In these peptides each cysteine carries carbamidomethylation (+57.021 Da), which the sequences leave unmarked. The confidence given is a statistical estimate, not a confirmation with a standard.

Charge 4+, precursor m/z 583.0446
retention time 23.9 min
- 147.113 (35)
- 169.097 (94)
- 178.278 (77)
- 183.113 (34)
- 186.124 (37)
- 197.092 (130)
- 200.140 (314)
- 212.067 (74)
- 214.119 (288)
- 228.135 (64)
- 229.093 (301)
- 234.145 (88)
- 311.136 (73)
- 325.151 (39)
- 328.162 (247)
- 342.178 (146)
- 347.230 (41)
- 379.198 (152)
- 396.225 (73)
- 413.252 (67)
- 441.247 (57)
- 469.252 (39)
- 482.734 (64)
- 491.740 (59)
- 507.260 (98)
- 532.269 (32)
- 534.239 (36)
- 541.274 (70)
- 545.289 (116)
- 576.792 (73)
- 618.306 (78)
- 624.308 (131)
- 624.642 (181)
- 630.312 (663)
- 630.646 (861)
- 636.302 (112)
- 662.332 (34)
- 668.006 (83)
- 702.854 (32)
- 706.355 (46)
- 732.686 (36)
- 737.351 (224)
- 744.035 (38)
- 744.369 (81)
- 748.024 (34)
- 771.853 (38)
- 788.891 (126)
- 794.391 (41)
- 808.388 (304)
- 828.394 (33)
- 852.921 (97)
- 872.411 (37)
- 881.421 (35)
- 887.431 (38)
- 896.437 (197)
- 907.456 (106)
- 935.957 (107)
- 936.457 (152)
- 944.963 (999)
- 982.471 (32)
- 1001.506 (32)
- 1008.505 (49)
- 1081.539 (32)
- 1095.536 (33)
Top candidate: VNNIPSQSTRHSTVATECLSK [0.99]
PTMs: only the fixed ones | Precursor error: +0.0 ppm | Explained intensity: 78% | Protein: Breast cancer type 1 susceptibility protein (BRCA1, P38398) | Taxon: Homo sapiens | Observed mass: 2328.149 Da | Order taken from the database: S8-H11
Fragment matches:
- 147.113: y1
- 186.124: a2
- 197.092: b2-NH3
- 200.140: internal-NI-CO
- 214.119: b2
- 228.135: internal-NI
- 229.093: internal-NN
- 234.145: y2
- 311.136: b3-NH3
- 328.162: b3
- 342.178: internal-NNI
- 347.230: y3
- 413.252: a4
- 441.247: b4
- 507.260: y4
- 630.312: y17+++
- 630.646: y17+++ iso1
- 636.302: y5
- 668.006: y18+++
- 702.854: b13-H2O++
- 737.351: y6
- 744.035: y20+++
- 744.369: y20+++ iso1
- 788.891: y14++
- 808.388: y7
- 852.921: y15++
- 887.431: y16-H2O++
- 896.437: y16++
- 907.456: y8
- 935.957: y17-H2O++
- 936.457: y17-NH3++
- 944.963: y17++
- 1001.506: y18++
- 1008.505: y9
- 1095.536: y10

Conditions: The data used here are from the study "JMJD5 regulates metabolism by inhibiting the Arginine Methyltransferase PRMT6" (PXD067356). Organisms in this study: Homo sapiens and Mus musculus. Sample details: genotype: JMJD5 wild type. Protein cleavage by trypsin. Instrument and fragmentation method: Orbitrap Fusion Lumos, HCD.